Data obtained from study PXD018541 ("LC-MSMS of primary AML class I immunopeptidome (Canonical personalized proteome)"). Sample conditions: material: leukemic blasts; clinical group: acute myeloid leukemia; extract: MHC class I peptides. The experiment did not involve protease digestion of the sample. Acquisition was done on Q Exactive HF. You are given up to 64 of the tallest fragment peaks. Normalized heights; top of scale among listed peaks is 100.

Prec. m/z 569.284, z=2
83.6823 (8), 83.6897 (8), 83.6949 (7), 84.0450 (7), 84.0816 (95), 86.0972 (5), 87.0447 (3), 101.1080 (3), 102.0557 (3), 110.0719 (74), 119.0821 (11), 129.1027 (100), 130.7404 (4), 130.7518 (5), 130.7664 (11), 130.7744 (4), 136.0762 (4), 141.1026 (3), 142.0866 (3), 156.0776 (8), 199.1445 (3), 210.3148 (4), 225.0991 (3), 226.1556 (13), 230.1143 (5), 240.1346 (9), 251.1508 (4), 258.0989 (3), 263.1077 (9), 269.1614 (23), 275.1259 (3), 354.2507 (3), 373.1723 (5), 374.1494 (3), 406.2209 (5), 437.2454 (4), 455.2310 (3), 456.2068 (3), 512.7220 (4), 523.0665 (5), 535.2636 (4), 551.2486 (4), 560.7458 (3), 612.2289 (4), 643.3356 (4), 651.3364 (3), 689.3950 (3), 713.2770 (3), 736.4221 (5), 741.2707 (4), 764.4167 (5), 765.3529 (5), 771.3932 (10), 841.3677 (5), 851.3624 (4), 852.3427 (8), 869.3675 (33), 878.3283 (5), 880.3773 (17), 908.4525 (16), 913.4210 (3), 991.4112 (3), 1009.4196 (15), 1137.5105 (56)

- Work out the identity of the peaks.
  374.1494 -> y3 | 643.3356 -> y5 | 771.3932 -> y6 | 908.4525 -> y7 | 230.1143 -> b2 | 651.3364 -> b5 | 764.4167 -> b6 | 736.4221 -> a6 | 84.0450 -> imm. Q-NH3 | 86.0972 -> imm. L/I | 110.0719 -> imm. H

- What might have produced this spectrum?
  TQHQRIHSM
Probability correct: 0.99
Next best: none
Looks chimeric with: KEDTEEHHL/2 at m/z 569.26, with 269.1614 -> y2 | 373.1723 -> b3 | 406.2209 -> y3 | 535.2636 -> y4 | 765.3529 -> y6 | 869.3675 -> b7 | 880.3773 -> y7 | 1009.4196 -> y8